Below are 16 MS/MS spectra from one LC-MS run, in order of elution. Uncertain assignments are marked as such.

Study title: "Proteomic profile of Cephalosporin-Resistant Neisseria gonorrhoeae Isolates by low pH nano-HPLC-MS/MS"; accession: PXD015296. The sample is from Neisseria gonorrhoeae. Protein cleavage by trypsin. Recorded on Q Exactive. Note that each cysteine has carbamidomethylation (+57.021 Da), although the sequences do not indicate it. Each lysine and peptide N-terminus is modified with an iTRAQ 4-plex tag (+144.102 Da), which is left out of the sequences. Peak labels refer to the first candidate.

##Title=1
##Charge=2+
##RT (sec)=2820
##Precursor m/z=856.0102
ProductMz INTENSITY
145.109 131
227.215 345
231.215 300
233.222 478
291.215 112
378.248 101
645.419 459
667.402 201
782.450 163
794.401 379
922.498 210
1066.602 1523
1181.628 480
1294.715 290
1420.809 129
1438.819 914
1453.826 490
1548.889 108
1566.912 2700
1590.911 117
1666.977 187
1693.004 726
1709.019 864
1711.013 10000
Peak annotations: none made
Possible peptides: no peptide assigned

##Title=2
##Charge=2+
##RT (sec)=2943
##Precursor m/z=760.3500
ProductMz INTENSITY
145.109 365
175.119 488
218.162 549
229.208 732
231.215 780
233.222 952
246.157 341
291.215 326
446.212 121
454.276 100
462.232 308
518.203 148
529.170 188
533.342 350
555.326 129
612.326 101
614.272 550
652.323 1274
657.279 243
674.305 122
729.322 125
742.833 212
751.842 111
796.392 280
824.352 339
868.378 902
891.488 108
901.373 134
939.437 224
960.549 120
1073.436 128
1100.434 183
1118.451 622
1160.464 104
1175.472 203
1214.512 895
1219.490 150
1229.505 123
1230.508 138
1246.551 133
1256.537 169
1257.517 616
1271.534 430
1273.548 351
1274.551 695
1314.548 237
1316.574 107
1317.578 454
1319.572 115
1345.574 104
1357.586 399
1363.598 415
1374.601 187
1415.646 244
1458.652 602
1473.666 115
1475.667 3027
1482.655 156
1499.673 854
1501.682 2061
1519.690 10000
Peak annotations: {"whole tag": 145.11, "y1": 175.12, "a1": 218.16, "b1": 246.16, "y5": 652.32, "p-NH3^2": 751.84, "b7": 868.38, "y8": 939.44, "y9-NH3": 1073.44, "y10-NH3": 1160.46, "a10": 1246.55, "b10-H2O": 1256.54, "b10-NH3": 1257.52, "b10": 1274.55, "a11": 1317.58, "b11": 1345.57, "p": 1519.69}
Possible peptides:
1. TPSETADFMQAR plus a sodium ion in place of a proton (+21.982 Da), site not determined (weak)

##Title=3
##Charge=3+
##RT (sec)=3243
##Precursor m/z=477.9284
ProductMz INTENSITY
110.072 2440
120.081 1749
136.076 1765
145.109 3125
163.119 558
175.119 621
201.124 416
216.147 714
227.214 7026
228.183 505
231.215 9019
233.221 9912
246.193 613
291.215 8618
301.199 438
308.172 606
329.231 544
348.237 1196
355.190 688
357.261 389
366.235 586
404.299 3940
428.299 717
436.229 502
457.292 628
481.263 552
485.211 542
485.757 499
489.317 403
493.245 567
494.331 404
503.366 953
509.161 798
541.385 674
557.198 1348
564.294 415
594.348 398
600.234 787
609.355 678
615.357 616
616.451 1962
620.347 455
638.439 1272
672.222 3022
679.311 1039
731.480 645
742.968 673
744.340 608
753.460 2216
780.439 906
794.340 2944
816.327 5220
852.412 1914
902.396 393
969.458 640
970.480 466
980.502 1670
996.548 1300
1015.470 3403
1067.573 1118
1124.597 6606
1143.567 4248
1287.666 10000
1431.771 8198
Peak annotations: {"imm(Y)": 136.08, "whole tag": 145.11, "y1": 291.22, "b1": 308.17, "y2": 404.30, "b3": 436.23, "b4": 493.25, "y3": 503.37, "b5": 564.29, "y4": 616.45, "b6": 679.31, "y5": 753.46, "b7": 816.33, "y8": 996.55, "y9": 1067.57, "y10": 1124.60, "p": 1431.77}
Possible peptides:
1. YGAGADDIVLK with a sodium ion in place of a proton (+21.982 Da); the site is not settled (strong)
Organism: Neisseria gonorrhoeae

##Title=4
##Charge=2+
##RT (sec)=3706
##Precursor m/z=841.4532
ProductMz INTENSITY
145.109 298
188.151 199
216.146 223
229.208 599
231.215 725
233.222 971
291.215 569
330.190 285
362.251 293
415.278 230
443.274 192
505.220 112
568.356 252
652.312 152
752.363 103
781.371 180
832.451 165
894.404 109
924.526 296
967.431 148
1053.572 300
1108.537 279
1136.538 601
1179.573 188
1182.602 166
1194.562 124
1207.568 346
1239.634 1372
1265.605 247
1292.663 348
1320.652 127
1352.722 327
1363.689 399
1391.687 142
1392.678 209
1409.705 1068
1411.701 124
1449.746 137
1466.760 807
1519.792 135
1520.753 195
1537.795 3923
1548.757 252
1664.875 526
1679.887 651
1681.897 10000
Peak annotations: {"whole tag": 145.11, "a1": 188.15, "b1": 216.15, "y1": 291.22, "b2": 330.19, "y2": 362.25, "a3": 415.28, "b3": 443.27, "p-H2O^2": 832.45, "y7": 924.53, "y8": 1053.57, "a9": 1108.54, "b9": 1136.54, "a10": 1179.57, "y9": 1182.60, "b10": 1207.57, "y10": 1239.63, "a11": 1292.66, "b11": 1320.65, "y11": 1352.72, "a12": 1363.69, "b12": 1391.69, "y12-NH3": 1449.75, "y12": 1466.76, "p": 1681.90}
Possible peptides:
1. ANLGEENLEALAK and a sodium ion in place of a proton (+21.982 Da), position not fixed by the fragments (strong)
Organism: Neisseria gonorrhoeae

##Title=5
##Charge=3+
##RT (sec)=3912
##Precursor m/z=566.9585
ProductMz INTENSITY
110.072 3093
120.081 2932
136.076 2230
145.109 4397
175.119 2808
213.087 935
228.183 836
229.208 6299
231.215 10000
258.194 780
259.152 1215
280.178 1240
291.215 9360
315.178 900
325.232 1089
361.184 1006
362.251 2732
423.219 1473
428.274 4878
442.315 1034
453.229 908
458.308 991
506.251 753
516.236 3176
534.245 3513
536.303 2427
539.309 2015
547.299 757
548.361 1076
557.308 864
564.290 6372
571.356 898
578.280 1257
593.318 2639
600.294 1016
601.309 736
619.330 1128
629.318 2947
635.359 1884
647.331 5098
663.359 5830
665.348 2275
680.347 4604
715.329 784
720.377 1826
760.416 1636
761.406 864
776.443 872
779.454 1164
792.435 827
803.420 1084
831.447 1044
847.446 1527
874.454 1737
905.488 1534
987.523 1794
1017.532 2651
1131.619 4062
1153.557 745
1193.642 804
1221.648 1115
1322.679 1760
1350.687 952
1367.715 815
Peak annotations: {"imm(H)": 110.07, "imm(Y)": 136.08, "whole tag": 145.11, "b1": 259.15, "y1": 291.22, "y2": 428.27, "a4": 506.25, "b4-H2O": 516.24, "b4": 534.25, "y3-H2O": 539.31, "b5-H2O": 629.32, "b5": 647.33, "y4": 720.38, "b6": 760.42, "y5-CH4SO": 803.42, "b7": 831.45, "y6-CH4SO": 874.45}
Possible peptides:
1. NMGSLIAM(+15.99)YEHK picked at isotope +1 (very strong)
Explained intensity: 35%; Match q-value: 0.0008; Organism: Neisseria gonorrhoeae

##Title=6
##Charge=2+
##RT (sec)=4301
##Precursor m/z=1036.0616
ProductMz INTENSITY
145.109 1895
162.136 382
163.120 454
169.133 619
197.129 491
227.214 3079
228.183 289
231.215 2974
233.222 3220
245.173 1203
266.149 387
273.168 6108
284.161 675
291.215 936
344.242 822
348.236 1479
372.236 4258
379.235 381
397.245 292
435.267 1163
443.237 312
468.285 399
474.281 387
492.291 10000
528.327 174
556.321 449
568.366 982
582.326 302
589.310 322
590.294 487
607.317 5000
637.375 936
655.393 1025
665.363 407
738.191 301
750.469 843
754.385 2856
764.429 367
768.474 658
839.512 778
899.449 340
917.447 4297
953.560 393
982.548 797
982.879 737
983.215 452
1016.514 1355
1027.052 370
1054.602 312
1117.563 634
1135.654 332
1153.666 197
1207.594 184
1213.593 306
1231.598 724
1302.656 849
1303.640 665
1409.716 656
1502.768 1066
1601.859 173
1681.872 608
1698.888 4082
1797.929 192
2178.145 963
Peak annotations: {"whole tag": 145.11, "internal-VP-CO": 169.13, "internal-VP": 197.13, "a1": 245.17, "internal-PVS-H2O": 266.15, "b1": 273.17, "internal-PVS": 284.16, "y1": 291.22, "a2": 344.24, "y2": 348.24, "b2": 372.24, "internal-PVSL": 397.25, "y3": 435.27, "internal-PVSLA": 468.29, "y4-H2O": 474.28, "y4": 492.29, "b4": 568.37, "internal-PVSLAN": 582.33, "y5-H2O": 589.31, "y5-NH3": 590.29, "y5": 607.32, "b5-H2O": 637.38, "b5": 655.39, "b6-H2O": 750.47, "y6": 754.39, "b6": 768.47, "b7": 839.51, "y7-H2O": 899.45, "y7": 917.45, "b8": 953.56, "y8": 1016.51, "p-NH3^2": 1027.05, "b9": 1054.60, "y9": 1117.56, "b10-H2O": 1135.65, "b10": 1153.67, "y10-H2O": 1213.59, "y10": 1231.60, "y11": 1302.66, "y13": 1502.77, "y15-NH3": 1681.87, "y15": 1698.89, "y16": 1797.93}
Possible peptides:
1. QVPVSLANTVYFN(+0.98)GSGK picked at isotope +1 (strong)
Explained intensity: 78%

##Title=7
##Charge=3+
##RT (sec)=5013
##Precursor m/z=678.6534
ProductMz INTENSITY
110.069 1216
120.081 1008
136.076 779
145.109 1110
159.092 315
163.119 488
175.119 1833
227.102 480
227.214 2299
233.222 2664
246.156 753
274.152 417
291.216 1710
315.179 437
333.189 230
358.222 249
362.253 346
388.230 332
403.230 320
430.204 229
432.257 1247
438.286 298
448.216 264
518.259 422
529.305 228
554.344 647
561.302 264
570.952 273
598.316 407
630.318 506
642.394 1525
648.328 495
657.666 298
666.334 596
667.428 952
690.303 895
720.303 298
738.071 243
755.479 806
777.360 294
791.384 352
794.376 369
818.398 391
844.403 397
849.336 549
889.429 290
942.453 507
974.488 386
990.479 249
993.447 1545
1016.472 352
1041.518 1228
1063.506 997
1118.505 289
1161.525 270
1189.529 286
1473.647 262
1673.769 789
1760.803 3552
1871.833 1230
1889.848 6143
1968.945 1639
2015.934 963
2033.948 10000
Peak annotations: {"imm(F)": 120.08, "whole tag": 145.11, "y1": 175.12, "y2": 246.16, "b1": 274.15, "a2": 333.19, "b3-H2O": 430.20, "b3": 448.22, "b4": 561.30, "b5-H2O": 630.32, "b5": 648.33, "y5": 666.33, "y7": 942.45, "b8": 993.45, "y8": 1041.52, "y12": 1473.65, "y14": 1673.77, "y15": 1760.80, "p": 2033.95}
Possible peptides:
1. ESSLSHADVFECLFAR plus a sodium ion in place of a proton (+21.982 Da), site not determined (strong)
Organism: Neisseria gonorrhoeae

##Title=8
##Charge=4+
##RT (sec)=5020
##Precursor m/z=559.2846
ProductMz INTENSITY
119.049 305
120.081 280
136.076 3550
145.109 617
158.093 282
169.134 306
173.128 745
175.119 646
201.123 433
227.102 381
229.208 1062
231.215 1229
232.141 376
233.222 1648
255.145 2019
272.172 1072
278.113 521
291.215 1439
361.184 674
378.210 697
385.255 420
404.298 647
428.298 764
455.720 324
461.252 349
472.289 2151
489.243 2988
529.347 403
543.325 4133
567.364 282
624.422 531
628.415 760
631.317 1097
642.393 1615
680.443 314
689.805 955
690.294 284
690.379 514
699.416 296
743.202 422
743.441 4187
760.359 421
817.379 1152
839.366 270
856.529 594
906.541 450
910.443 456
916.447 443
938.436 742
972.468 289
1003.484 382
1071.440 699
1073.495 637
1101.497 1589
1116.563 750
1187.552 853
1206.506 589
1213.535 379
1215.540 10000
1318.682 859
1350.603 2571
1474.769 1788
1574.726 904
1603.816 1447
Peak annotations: none made
Possible peptides: not identified

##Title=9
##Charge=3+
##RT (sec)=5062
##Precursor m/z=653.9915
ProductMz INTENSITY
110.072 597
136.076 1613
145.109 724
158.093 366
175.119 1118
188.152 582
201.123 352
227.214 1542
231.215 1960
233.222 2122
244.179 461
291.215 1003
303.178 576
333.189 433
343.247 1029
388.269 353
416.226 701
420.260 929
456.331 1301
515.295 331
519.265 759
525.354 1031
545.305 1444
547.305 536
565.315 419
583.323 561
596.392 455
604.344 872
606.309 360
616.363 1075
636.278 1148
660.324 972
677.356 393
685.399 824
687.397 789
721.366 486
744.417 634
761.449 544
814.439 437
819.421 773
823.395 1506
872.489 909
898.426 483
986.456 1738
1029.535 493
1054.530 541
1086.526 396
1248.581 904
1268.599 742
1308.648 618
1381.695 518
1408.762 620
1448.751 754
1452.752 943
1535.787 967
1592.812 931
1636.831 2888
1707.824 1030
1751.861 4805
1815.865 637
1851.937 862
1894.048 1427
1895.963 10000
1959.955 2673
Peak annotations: {"whole tag": 145.11, "y1-NH3": 158.09, "y1": 175.12, "y3": 333.19, "y4-CH4SO": 416.23, "y5-CH4SO": 515.30, "y11^2": 606.31, "b5": 636.28, "y7-CH4SO": 685.40, "b11": 1268.60, "b12": 1381.70, "y14-CH4SO": 1448.75, "y15-CH4SO": 1535.79, "y16-CH4SO": 1636.83, "p": 1959.96}
Possible peptides:
1. DTSMGLTPLEGLVM(+15.99)GTR with a sodium ion in place of a proton (+21.982 Da); the site is not settled (very weak)

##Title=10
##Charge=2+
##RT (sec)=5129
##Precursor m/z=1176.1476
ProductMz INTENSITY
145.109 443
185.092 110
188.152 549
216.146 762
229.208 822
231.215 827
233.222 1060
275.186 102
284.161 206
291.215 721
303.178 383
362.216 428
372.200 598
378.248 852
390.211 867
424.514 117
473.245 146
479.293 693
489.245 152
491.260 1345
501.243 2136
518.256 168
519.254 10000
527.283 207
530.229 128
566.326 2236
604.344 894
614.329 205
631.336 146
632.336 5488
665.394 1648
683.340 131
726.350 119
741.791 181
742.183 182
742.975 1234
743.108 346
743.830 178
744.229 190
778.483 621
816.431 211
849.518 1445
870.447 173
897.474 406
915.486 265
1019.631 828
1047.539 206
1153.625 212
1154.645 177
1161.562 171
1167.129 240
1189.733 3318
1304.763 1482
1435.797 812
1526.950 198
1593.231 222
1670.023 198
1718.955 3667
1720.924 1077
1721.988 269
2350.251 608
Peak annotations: {"whole tag": 145.11, "internal-PS": 185.09, "a1": 188.15, "b1": 216.15, "a2": 275.19, "internal-PSV": 284.16, "y1": 291.22, "b2": 303.18, "a3": 362.22, "b3-H2O": 372.20, "y2": 378.25, "b3": 390.21, "y3": 479.29, "a4": 491.26, "b4-H2O": 501.24, "b4": 519.25, "internal-PSVMN(+0.98)": 530.23, "y4": 566.33, "a5": 604.34, "b5-H2O": 614.33, "b5": 632.34, "y5": 665.39, "y6": 778.48, "b7": 816.43, "y7": 849.52, "b8-H2O": 897.47, "b8": 915.49, "y9": 1019.63, "b10": 1161.56, "p-NH3^2": 1167.13, "y11": 1189.73, "y12": 1304.76, "y13": 1435.80, "y16": 1718.96}
Possible peptides:
1. ASSEIPSVMN(+0.98)GLGIAIVSTSK picked at isotope +1 (strong)
Explained intensity: 82%; Organism: Neisseria gonorrhoeae

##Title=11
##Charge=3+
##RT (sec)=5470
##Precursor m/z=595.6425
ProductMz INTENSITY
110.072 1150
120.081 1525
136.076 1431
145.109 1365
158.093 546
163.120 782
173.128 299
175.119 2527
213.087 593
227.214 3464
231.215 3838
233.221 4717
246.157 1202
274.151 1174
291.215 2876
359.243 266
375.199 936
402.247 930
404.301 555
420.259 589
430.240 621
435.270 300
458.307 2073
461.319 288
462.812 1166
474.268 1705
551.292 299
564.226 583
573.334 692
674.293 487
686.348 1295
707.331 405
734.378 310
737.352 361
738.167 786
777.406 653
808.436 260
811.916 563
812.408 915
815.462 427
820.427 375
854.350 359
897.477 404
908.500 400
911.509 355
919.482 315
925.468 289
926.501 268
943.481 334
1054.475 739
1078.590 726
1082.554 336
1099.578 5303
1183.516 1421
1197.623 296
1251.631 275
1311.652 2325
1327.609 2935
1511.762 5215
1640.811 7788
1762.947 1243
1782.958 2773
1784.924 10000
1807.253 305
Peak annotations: none made
Possible peptides: none found

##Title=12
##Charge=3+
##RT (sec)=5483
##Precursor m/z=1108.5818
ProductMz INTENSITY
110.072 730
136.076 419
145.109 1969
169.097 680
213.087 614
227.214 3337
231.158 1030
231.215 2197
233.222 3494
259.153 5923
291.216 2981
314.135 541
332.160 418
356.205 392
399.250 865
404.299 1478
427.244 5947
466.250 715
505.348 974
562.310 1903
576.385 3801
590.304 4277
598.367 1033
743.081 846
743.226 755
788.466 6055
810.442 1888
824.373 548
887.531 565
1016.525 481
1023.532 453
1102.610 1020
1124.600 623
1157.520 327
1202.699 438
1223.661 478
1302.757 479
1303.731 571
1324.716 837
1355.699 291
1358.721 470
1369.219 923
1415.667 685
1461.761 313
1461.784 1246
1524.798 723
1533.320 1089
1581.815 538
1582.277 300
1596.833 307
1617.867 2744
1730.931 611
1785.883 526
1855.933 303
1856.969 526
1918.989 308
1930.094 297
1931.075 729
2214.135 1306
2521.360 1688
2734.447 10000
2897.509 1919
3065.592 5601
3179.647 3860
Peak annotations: none made
Possible peptides: unassigned

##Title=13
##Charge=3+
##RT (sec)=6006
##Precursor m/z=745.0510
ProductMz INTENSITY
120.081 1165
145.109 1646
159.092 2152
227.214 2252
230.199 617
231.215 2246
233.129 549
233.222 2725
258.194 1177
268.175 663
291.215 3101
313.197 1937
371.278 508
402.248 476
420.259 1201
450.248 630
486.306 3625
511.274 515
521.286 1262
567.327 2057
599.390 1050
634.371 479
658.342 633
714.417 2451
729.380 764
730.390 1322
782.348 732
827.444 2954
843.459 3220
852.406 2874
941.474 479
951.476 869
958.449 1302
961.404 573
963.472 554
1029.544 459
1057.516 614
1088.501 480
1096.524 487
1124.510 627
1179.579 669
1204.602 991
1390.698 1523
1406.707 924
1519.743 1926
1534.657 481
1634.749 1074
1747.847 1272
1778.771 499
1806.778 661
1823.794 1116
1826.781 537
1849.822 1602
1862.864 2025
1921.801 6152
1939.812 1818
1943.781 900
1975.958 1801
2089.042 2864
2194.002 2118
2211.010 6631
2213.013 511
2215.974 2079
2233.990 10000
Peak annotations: none made
Possible peptides: no reliable match

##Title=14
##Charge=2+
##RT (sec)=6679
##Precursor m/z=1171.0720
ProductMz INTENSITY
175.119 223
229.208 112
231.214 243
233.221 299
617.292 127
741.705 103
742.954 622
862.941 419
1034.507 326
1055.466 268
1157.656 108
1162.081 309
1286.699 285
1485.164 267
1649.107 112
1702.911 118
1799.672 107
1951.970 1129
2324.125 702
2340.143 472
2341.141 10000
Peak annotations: none made
Possible peptides: no peptide assigned

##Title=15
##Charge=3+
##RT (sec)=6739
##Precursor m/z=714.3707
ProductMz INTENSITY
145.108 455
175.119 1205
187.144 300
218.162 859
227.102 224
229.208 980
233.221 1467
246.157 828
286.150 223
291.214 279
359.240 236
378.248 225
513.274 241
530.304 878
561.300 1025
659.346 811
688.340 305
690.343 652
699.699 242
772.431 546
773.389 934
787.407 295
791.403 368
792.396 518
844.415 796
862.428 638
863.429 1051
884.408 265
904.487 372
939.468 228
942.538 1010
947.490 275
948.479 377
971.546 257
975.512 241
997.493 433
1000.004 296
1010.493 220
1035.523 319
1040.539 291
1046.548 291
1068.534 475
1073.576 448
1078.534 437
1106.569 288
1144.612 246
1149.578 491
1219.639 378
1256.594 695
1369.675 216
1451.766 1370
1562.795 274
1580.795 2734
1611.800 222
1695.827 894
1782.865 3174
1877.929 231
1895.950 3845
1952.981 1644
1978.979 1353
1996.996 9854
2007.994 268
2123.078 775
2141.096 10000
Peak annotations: none made
Possible peptides: no reliable match

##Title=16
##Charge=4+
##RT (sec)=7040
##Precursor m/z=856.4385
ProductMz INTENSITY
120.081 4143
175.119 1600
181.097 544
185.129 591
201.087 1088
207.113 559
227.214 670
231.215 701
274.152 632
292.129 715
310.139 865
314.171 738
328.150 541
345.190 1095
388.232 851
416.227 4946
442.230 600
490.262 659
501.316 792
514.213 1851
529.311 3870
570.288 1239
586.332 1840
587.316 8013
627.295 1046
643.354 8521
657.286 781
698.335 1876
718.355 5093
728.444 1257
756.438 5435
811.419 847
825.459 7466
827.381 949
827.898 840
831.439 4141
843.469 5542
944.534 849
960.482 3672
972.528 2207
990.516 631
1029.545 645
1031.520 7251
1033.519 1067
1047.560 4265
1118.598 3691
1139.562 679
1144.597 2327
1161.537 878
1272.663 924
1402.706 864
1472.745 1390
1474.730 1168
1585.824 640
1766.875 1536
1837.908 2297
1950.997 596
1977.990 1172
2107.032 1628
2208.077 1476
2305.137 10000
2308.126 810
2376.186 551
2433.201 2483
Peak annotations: {"imm(F)": 120.08, "y1": 175.12, "internal-AL": 185.13, "internal-AE": 201.09, "b1": 274.15, "internal-SFG": 292.13, "internal-PTE-H2O": 310.14, "internal-IAE": 314.17, "internal-PTE": 328.15, "b2": 345.19, "a3": 388.23, "b3": 416.23, "internal-IAEQ": 442.23, "y4": 490.26, "a4": 501.32, "b4": 529.31, "y5-NH3": 570.29, "b5": 586.33, "y5": 587.32, "b6": 643.35, "y6": 718.36, "a7": 728.44, "b7": 756.44, "b8-H2O": 825.46, "y7": 831.44, "b8": 843.47, "y8": 960.48, "b9-H2O": 972.53, "b10-H2O": 1029.55, "y9": 1031.52, "b10": 1047.56, "b11": 1118.60, "y10": 1144.60, "y11": 1272.66, "y13": 1472.75, "y14": 1585.82, "b17": 1766.88, "b18": 1837.91, "b19": 1951.00, "y18": 1977.99, "y19": 2107.03, "y20": 2208.08, "y21": 2305.14, "y22": 2376.19, "y23": 2433.20}
Possible peptides:
1. EAALGGLSFGAPTEGEIAIAEQIAEIMPSVER with a sodium ion in place of a proton (+21.982 Da); the site is not settled (strong)
Organism: Neisseria gonorrhoeae